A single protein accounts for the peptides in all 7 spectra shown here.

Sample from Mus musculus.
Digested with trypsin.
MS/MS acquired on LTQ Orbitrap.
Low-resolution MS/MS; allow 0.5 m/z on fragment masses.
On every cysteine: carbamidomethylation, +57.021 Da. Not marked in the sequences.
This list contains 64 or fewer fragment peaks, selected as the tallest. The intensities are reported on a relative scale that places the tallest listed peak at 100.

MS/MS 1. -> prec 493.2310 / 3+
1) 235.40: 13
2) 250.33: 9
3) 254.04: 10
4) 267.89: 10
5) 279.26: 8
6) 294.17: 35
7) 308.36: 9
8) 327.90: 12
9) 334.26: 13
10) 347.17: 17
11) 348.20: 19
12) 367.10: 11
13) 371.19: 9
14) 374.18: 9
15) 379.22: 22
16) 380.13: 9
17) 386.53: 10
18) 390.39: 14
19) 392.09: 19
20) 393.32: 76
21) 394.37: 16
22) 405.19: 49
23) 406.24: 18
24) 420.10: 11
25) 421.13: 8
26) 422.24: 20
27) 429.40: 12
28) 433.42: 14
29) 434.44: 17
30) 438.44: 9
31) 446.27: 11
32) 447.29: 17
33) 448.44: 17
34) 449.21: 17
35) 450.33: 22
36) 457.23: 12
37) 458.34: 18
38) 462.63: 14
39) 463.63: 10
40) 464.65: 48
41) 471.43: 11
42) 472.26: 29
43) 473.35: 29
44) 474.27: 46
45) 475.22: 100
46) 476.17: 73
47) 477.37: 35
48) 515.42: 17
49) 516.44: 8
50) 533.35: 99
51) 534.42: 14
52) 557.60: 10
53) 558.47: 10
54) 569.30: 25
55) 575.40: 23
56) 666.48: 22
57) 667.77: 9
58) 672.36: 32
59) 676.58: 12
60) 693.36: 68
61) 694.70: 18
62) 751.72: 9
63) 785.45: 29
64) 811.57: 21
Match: CLAETPLCGATER
Conf.: confident
Labelled peaks:
1) 235.40: 13 = unknown
2) 250.33: 9 = unknown
3) 254.04: 10 = unknown
4) 267.89: 10 = unknown
5) 279.26: 8 = unknown
6) 294.17: 35 = unknown
7) 308.36: 9 = unknown
8) 327.90: 12 = unknown
9) 334.26: 13 = unknown
10) 347.17: 17 = y6++
11) 348.20: 19 = unknown
12) 367.10: 11 = unknown
13) 371.19: 9 = unknown
14) 374.18: 9 = unknown
15) 379.22: 22 = unknown
16) 380.13: 9 = unknown
17) 386.53: 10 = unknown
18) 390.39: 14 = unknown
19) 392.09: 19 = unknown
20) 393.32: 76 = b7++
21) 394.37: 16 = unknown
22) 405.19: 49 = y3
23) 406.24: 18 = y3 isotope
24) 420.10: 11 = unknown
25) 421.13: 8 = unknown
26) 422.24: 20 = unknown
27) 429.40: 12 = unknown
28) 433.42: 14 = unknown
29) 434.44: 17 = unknown
30) 438.44: 9 = unknown
31) 446.27: 11 = a4
32) 447.29: 17 = unknown
33) 448.44: 17 = unknown
34) 449.21: 17 = unknown
35) 450.33: 22 = unknown
36) 457.23: 12 = unknown
37) 458.34: 18 = y4-H2O
38) 462.63: 14 = unknown
39) 463.63: 10 = unknown
40) 464.65: 48 = unknown
41) 471.43: 11 = unknown
42) 472.26: 29 = unknown
43) 473.35: 29 = b8++
44) 474.27: 46 = b4
45) 475.22: 100 = unknown
46) 476.17: 73 = unknown
47) 477.37: 35 = unknown
48) 515.42: 17 = unknown
49) 516.44: 8 = unknown
50) 533.35: 99 = y5
51) 534.42: 14 = y5 isotope
52) 557.60: 10 = unknown
53) 558.47: 10 = unknown
54) 569.30: 25 = unknown
55) 575.40: 23 = b5
56) 666.48: 22 = unknown
57) 667.77: 9 = unknown
58) 672.36: 32 = b6
59) 676.58: 12 = unknown
60) 693.36: 68 = y6
61) 694.70: 18 = unknown
62) 751.72: 9 = unknown
63) 785.45: 29 = b7
64) 811.57: 21 = unknown

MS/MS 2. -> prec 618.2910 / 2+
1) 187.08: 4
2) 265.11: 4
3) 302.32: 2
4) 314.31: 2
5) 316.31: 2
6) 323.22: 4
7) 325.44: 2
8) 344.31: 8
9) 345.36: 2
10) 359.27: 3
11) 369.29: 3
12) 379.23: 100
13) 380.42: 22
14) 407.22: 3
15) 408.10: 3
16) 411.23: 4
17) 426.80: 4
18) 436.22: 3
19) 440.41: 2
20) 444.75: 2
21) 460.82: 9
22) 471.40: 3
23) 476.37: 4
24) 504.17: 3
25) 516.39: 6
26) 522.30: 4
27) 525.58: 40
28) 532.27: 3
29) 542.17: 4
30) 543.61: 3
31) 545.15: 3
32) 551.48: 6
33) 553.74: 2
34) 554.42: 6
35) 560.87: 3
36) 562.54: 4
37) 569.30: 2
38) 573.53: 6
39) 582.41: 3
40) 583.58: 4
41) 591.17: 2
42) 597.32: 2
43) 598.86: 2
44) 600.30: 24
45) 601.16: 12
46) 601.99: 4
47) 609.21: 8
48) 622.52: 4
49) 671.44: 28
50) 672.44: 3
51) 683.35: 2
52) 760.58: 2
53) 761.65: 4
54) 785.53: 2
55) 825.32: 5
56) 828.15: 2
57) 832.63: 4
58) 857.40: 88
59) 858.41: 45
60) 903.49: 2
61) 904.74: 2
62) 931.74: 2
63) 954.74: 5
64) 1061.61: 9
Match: ADEAARAGDGFR
Conf.: confident
Labelled peaks:
1) 187.08: 4 = b2
2) 265.11: 4 = unknown
3) 302.32: 2 = unknown
4) 314.31: 2 = unknown
5) 316.31: 2 = b3
6) 323.22: 4 = unknown
7) 325.44: 2 = unknown
8) 344.31: 8 = unknown
9) 345.36: 2 = unknown
10) 359.27: 3 = a4
11) 369.29: 3 = b4-H2O
12) 379.23: 100 = y3
13) 380.42: 22 = y3 isotope
14) 407.22: 3 = unknown
15) 408.10: 3 = unknown
16) 411.23: 4 = unknown
17) 426.80: 4 = unknown
18) 436.22: 3 = unknown
19) 440.41: 2 = b5-H2O
20) 444.75: 2 = unknown
21) 460.82: 9 = y9++
22) 471.40: 3 = unknown
23) 476.37: 4 = y4-H2O
24) 504.17: 3 = unknown
25) 516.39: 6 = unknown
26) 522.30: 4 = unknown
27) 525.58: 40 = y10++
28) 532.27: 3 = unknown
29) 542.17: 4 = unknown
30) 543.61: 3 = unknown
31) 545.15: 3 = unknown
32) 551.48: 6 = y5
33) 553.74: 2 = unknown
34) 554.42: 6 = unknown
35) 560.87: 3 = unknown
36) 562.54: 4 = unknown
37) 569.30: 2 = unknown
38) 573.53: 6 = unknown
39) 582.41: 3 = unknown
40) 583.58: 4 = unknown
41) 591.17: 2 = unknown
42) 597.32: 2 = b6-NH3
43) 598.86: 2 = unknown
44) 600.30: 24 = unknown
45) 601.16: 12 = unknown
46) 601.99: 4 = unknown
47) 609.21: 8 = precursor-H2O++
48) 622.52: 4 = y6
49) 671.44: 28 = unknown
50) 672.44: 3 = unknown
51) 683.35: 2 = unknown
52) 760.58: 2 = y7-H2O
53) 761.65: 4 = unknown
54) 785.53: 2 = unknown
55) 825.32: 5 = unknown
56) 828.15: 2 = unknown
57) 832.63: 4 = y8-NH3
58) 857.40: 88 = b9
59) 858.41: 45 = b9 isotope
60) 903.49: 2 = unknown
61) 904.74: 2 = unknown
62) 931.74: 2 = unknown
63) 954.74: 5 = unknown
64) 1061.61: 9 = b11

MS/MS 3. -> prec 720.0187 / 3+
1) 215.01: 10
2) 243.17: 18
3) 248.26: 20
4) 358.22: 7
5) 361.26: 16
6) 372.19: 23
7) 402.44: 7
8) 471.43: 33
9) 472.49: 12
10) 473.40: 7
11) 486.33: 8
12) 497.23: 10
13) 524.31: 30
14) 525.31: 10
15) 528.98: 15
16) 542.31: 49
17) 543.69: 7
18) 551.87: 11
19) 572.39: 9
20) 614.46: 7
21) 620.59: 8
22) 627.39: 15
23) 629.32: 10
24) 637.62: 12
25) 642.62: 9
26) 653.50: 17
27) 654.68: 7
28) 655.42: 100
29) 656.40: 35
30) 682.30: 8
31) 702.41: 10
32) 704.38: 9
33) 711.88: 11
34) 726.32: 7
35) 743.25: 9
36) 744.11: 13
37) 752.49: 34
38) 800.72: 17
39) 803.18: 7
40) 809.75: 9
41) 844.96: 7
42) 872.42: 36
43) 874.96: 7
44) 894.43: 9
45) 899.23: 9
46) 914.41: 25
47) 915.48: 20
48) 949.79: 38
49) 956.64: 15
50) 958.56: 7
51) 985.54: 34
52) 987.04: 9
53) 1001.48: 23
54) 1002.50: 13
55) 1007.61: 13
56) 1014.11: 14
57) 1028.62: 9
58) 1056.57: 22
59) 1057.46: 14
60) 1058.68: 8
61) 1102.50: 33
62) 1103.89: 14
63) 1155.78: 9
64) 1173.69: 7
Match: LEEVALGCLATSNM(ox)EYLTK
Conf.: confident
Labelled peaks:
1) 215.01: 10 = unknown
2) 243.17: 18 = b2
3) 248.26: 20 = y2
4) 358.22: 7 = unknown
5) 361.26: 16 = y3
6) 372.19: 23 = b3
7) 402.44: 7 = unknown
8) 471.43: 33 = b4
9) 472.49: 12 = b4 isotope
10) 473.40: 7 = unknown
11) 486.33: 8 = unknown
12) 497.23: 10 = unknown
13) 524.31: 30 = y4
14) 525.31: 10 = y4 isotope
15) 528.98: 15 = b10++
16) 542.31: 49 = b5
17) 543.69: 7 = unknown
18) 551.87: 11 = y9++
19) 572.39: 9 = unknown
20) 614.46: 7 = unknown
21) 620.59: 8 = unknown
22) 627.39: 15 = a6
23) 629.32: 10 = unknown
24) 637.62: 12 = unknown
25) 642.62: 9 = unknown
26) 653.50: 17 = y5
27) 654.68: 7 = y5 isotope
28) 655.42: 100 = b6
29) 656.40: 35 = b6 isotope
30) 682.30: 8 = unknown
31) 702.41: 10 = unknown
32) 704.38: 9 = unknown
33) 711.88: 11 = unknown
34) 726.32: 7 = unknown
35) 743.25: 9 = unknown
36) 744.11: 13 = unknown
37) 752.49: 34 = y13++
38) 800.72: 17 = unknown
39) 803.18: 7 = unknown
40) 809.75: 9 = unknown
41) 844.96: 7 = unknown
42) 872.42: 36 = b8
43) 874.96: 7 = unknown
44) 894.43: 9 = y16++
45) 899.23: 9 = unknown
46) 914.41: 25 = y7
47) 915.48: 20 = unknown
48) 949.79: 38 = unknown
49) 956.64: 15 = unknown
50) 958.56: 7 = y17++
51) 985.54: 34 = b9
52) 987.04: 9 = unknown
53) 1001.48: 23 = y8
54) 1002.50: 13 = y8 isotope
55) 1007.61: 13 = unknown
56) 1014.11: 14 = y18-H2O++
57) 1028.62: 9 = unknown
58) 1056.57: 22 = b10
59) 1057.46: 14 = b10 isotope
60) 1058.68: 8 = unknown
61) 1102.50: 33 = y9
62) 1103.89: 14 = unknown
63) 1155.78: 9 = unknown
64) 1173.69: 7 = y10

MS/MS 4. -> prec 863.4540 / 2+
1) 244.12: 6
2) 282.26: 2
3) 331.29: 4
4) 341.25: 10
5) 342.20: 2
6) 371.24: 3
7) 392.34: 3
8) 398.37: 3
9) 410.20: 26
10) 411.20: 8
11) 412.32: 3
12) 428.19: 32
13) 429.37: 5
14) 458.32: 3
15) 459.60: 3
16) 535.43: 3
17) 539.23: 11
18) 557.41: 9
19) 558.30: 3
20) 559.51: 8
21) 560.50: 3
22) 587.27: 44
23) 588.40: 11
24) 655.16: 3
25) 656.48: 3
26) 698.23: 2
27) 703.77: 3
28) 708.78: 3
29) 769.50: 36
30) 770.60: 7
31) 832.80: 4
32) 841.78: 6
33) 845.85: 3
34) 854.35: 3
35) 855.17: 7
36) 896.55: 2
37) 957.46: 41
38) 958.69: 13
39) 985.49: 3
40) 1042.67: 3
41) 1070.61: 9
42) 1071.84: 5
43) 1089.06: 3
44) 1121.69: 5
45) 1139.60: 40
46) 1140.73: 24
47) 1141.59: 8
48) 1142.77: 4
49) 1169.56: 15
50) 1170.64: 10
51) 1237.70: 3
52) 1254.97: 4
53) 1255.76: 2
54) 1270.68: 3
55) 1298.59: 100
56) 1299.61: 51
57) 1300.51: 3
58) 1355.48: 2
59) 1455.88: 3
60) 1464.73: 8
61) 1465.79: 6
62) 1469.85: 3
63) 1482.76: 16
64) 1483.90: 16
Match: TRLSEPGTDLVEPSPK
Conf.: confident
Labelled peaks:
1) 244.12: 6 = y2
2) 282.26: 2 = unknown
3) 331.29: 4 = y3
4) 341.25: 10 = unknown
5) 342.20: 2 = unknown
6) 371.24: 3 = b3
7) 392.34: 3 = unknown
8) 398.37: 3 = unknown
9) 410.20: 26 = y4-H2O
10) 411.20: 8 = unknown
11) 412.32: 3 = unknown
12) 428.19: 32 = y4
13) 429.37: 5 = y4 isotope
14) 458.32: 3 = b4
15) 459.60: 3 = unknown
16) 535.43: 3 = unknown
17) 539.23: 11 = y5-H2O
18) 557.41: 9 = y5
19) 558.30: 3 = y5 isotope
20) 559.51: 8 = unknown
21) 560.50: 3 = unknown
22) 587.27: 44 = b5
23) 588.40: 11 = b5 isotope
24) 655.16: 3 = unknown
25) 656.48: 3 = unknown
26) 698.23: 2 = unknown
27) 703.77: 3 = unknown
28) 708.78: 3 = unknown
29) 769.50: 36 = y7
30) 770.60: 7 = y7 isotope
31) 832.80: 4 = unknown
32) 841.78: 6 = unknown
33) 845.85: 3 = unknown
34) 854.35: 3 = unknown
35) 855.17: 7 = unknown
36) 896.55: 2 = unknown
37) 957.46: 41 = b9
38) 958.69: 13 = unknown
39) 985.49: 3 = y9
40) 1042.67: 3 = unknown
41) 1070.61: 9 = b10
42) 1071.84: 5 = unknown
43) 1089.06: 3 = unknown
44) 1121.69: 5 = y11-H2O
45) 1139.60: 40 = y11
46) 1140.73: 24 = y11 isotope
47) 1141.59: 8 = unknown
48) 1142.77: 4 = unknown
49) 1169.56: 15 = b11
50) 1170.64: 10 = b11 isotope
51) 1237.70: 3 = unknown
52) 1254.97: 4 = unknown
53) 1255.76: 2 = unknown
54) 1270.68: 3 = a12
55) 1298.59: 100 = b12
56) 1299.61: 51 = b12 isotope
57) 1300.51: 3 = unknown
58) 1355.48: 2 = unknown
59) 1455.88: 3 = unknown
60) 1464.73: 8 = b14-H2O
61) 1465.79: 6 = unknown
62) 1469.85: 3 = unknown
63) 1482.76: 16 = b14
64) 1483.90: 16 = b14 isotope

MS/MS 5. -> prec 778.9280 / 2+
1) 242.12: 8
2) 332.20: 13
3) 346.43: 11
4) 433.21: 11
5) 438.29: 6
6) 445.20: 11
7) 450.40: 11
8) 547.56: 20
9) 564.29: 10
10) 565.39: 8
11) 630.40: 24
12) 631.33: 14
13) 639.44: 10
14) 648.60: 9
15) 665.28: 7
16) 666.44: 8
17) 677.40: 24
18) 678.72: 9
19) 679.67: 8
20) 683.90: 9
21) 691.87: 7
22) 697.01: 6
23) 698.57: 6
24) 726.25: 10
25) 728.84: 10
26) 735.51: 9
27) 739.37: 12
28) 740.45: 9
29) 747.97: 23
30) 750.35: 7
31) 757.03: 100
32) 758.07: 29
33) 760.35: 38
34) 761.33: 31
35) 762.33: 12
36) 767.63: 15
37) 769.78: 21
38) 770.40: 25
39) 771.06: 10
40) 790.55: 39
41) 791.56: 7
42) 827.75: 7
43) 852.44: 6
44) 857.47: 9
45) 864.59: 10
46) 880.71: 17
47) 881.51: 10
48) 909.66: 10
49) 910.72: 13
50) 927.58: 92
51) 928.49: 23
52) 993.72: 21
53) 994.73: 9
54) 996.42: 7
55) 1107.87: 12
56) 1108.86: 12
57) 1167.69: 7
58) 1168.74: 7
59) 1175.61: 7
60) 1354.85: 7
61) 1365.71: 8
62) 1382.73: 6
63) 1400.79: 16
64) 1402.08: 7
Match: TTGLTRHIINTSSR
Conf.: confident
Labelled peaks:
1) 242.12: 8 = b3-H2O
2) 332.20: 13 = y3-NH3
3) 346.43: 11 = unknown
4) 433.21: 11 = y4-NH3
5) 438.29: 6 = unknown
6) 445.20: 11 = unknown
7) 450.40: 11 = y4
8) 547.56: 20 = unknown
9) 564.29: 10 = y5
10) 565.39: 8 = unknown
11) 630.40: 24 = b6
12) 631.33: 14 = unknown
13) 639.44: 10 = unknown
14) 648.60: 9 = b12++
15) 665.28: 7 = unknown
16) 666.44: 8 = unknown
17) 677.40: 24 = y6
18) 678.72: 9 = unknown
19) 679.67: 8 = unknown
20) 683.90: 9 = unknown
21) 691.87: 7 = unknown
22) 697.01: 6 = unknown
23) 698.57: 6 = unknown
24) 726.25: 10 = unknown
25) 728.84: 10 = y13++
26) 735.51: 9 = unknown
27) 739.37: 12 = unknown
28) 740.45: 9 = unknown
29) 747.97: 23 = unknown
30) 750.35: 7 = b7-NH3
31) 757.03: 100 = unknown
32) 758.07: 29 = unknown
33) 760.35: 38 = unknown
34) 761.33: 31 = unknown
35) 762.33: 12 = unknown
36) 767.63: 15 = b7
37) 769.78: 21 = unknown
38) 770.40: 25 = unknown
39) 771.06: 10 = unknown
40) 790.55: 39 = y7
41) 791.56: 7 = y7 isotope
42) 827.75: 7 = unknown
43) 852.44: 6 = unknown
44) 857.47: 9 = unknown
45) 864.59: 10 = unknown
46) 880.71: 17 = b8
47) 881.51: 10 = unknown
48) 909.66: 10 = y8-H2O
49) 910.72: 13 = unknown
50) 927.58: 92 = y8
51) 928.49: 23 = y8 isotope
52) 993.72: 21 = b9
53) 994.73: 9 = b9 isotope
54) 996.42: 7 = unknown
55) 1107.87: 12 = b10
56) 1108.86: 12 = unknown
57) 1167.69: 7 = y10-NH3
58) 1168.74: 7 = unknown
59) 1175.61: 7 = unknown
60) 1354.85: 7 = unknown
61) 1365.71: 8 = b13-NH3
62) 1382.73: 6 = b13
63) 1400.79: 16 = unknown
64) 1402.08: 7 = unknown

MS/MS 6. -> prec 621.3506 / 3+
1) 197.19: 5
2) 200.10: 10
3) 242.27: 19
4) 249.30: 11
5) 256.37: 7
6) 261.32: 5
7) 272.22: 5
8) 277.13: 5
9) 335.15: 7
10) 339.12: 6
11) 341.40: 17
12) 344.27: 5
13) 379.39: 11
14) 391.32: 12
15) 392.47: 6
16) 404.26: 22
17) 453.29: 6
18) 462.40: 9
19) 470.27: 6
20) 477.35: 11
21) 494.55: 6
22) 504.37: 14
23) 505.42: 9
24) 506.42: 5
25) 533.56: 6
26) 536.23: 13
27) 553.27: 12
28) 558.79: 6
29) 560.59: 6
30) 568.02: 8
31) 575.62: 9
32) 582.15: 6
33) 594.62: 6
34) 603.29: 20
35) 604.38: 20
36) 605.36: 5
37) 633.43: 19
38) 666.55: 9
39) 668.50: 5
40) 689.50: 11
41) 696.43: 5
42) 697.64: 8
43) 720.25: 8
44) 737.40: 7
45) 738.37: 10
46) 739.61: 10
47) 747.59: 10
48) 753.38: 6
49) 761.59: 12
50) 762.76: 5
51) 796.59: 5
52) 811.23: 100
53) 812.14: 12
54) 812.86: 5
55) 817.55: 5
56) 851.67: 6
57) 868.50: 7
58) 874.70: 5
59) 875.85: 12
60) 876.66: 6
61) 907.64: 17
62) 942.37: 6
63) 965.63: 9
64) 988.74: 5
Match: IKVEFEELLQTKTAGR
Conf.: confident
Labelled peaks:
1) 197.19: 5 = unknown
2) 200.10: 10 = unknown
3) 242.27: 19 = b2
4) 249.30: 11 = unknown
5) 256.37: 7 = unknown
6) 261.32: 5 = unknown
7) 272.22: 5 = unknown
8) 277.13: 5 = unknown
9) 335.15: 7 = unknown
10) 339.12: 6 = unknown
11) 341.40: 17 = b3
12) 344.27: 5 = unknown
13) 379.39: 11 = unknown
14) 391.32: 12 = unknown
15) 392.47: 6 = unknown
16) 404.26: 22 = y4
17) 453.29: 6 = unknown
18) 462.40: 9 = unknown
19) 470.27: 6 = b4
20) 477.35: 11 = unknown
21) 494.55: 6 = y9++
22) 504.37: 14 = unknown
23) 505.42: 9 = unknown
24) 506.42: 5 = unknown
25) 533.56: 6 = unknown
26) 536.23: 13 = unknown
27) 553.27: 12 = unknown
28) 558.79: 6 = unknown
29) 560.59: 6 = unknown
30) 568.02: 8 = unknown
31) 575.62: 9 = unknown
32) 582.15: 6 = unknown
33) 594.62: 6 = unknown
34) 603.29: 20 = unknown
35) 604.38: 20 = unknown
36) 605.36: 5 = unknown
37) 633.43: 19 = y6
38) 666.55: 9 = unknown
39) 668.50: 5 = unknown
40) 689.50: 11 = unknown
41) 696.43: 5 = unknown
42) 697.64: 8 = unknown
43) 720.25: 8 = unknown
44) 737.40: 7 = unknown
45) 738.37: 10 = unknown
46) 739.61: 10 = unknown
47) 747.59: 10 = unknown
48) 753.38: 6 = unknown
49) 761.59: 12 = y7 or y13++
50) 762.76: 5 = unknown
51) 796.59: 5 = unknown
52) 811.23: 100 = y14++
53) 812.14: 12 = unknown
54) 812.86: 5 = unknown
55) 817.55: 5 = unknown
56) 851.67: 6 = unknown
57) 868.50: 7 = unknown
58) 874.70: 5 = y8
59) 875.85: 12 = unknown
60) 876.66: 6 = unknown
61) 907.64: 17 = unknown
62) 942.37: 6 = unknown
63) 965.63: 9 = unknown
64) 988.74: 5 = b8

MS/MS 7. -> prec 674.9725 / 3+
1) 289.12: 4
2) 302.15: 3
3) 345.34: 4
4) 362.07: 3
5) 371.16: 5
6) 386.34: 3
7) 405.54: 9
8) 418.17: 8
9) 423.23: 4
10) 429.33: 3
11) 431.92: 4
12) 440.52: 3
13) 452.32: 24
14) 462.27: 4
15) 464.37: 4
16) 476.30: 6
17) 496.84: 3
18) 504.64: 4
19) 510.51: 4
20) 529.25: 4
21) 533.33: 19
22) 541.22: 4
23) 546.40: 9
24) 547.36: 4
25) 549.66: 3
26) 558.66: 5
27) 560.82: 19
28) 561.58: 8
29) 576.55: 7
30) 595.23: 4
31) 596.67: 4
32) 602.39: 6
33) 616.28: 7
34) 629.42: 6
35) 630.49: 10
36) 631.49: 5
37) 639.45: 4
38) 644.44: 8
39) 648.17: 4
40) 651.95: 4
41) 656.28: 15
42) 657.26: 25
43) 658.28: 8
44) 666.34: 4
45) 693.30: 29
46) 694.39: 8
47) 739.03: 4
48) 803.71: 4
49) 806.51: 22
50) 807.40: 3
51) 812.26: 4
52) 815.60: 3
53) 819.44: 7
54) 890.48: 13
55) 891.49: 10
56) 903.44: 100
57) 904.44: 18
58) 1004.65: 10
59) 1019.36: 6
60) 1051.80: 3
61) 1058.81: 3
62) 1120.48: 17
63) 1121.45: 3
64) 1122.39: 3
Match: CQEKCLAETPLCGATER
Conf.: confident
Labelled peaks:
1) 289.12: 4 = b2
2) 302.15: 3 = unknown
3) 345.34: 4 = unknown
4) 362.07: 3 = unknown
5) 371.16: 5 = unknown
6) 386.34: 3 = unknown
7) 405.54: 9 = y3
8) 418.17: 8 = b3
9) 423.23: 4 = unknown
10) 429.33: 3 = unknown
11) 431.92: 4 = unknown
12) 440.52: 3 = unknown
13) 452.32: 24 = y8++
14) 462.27: 4 = unknown
15) 464.37: 4 = unknown
16) 476.30: 6 = y4
17) 496.84: 3 = unknown
18) 504.64: 4 = unknown
19) 510.51: 4 = b8++
20) 529.25: 4 = b4-NH3
21) 533.33: 19 = y5
22) 541.22: 4 = unknown
23) 546.40: 9 = b4
24) 547.36: 4 = b4 isotope
25) 549.66: 3 = unknown
26) 558.66: 5 = unknown
27) 560.82: 19 = b9++
28) 561.58: 8 = unknown
29) 576.55: 7 = unknown
30) 595.23: 4 = unknown
31) 596.67: 4 = unknown
32) 602.39: 6 = unknown
33) 616.28: 7 = unknown
34) 629.42: 6 = unknown
35) 630.49: 10 = unknown
36) 631.49: 5 = unknown
37) 639.45: 4 = unknown
38) 644.44: 8 = unknown
39) 648.17: 4 = unknown
40) 651.95: 4 = unknown
41) 656.28: 15 = unknown
42) 657.26: 25 = b11-H2O++ or b11-NH3++
43) 658.28: 8 = unknown
44) 666.34: 4 = unknown
45) 693.30: 29 = y6
46) 694.39: 8 = y6 isotope
47) 739.03: 4 = unknown
48) 803.71: 4 = y14++
49) 806.51: 22 = y7
50) 807.40: 3 = y7 isotope
51) 812.26: 4 = unknown
52) 815.60: 3 = unknown
53) 819.44: 7 = b6
54) 890.48: 13 = b7
55) 891.49: 10 = b7 isotope
56) 903.44: 100 = y8
57) 904.44: 18 = y8 isotope
58) 1004.65: 10 = y9
59) 1019.36: 6 = b8
60) 1051.80: 3 = unknown
61) 1058.81: 3 = unknown
62) 1120.48: 17 = b9
63) 1121.45: 3 = b9 isotope
64) 1122.39: 3 = unknown

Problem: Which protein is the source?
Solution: PDZ domain-containing protein 8 (Pdzd8, B9EJ80).

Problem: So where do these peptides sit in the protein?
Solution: ADEAARAGDGFR (35-46), IKVEFEELLQTKTAGR (122-137), LEEVALGCLATSNMEYLTK (729-747), CQEKCLAETPLCGATER (873-889), CLAETPLCGATER (877-889), TTGLTRHIINTSSR (924-937), TRLSEPGTDLVEPSPK (947-962).

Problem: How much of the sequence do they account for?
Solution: 8% of the protein: 94 of 1147 residues.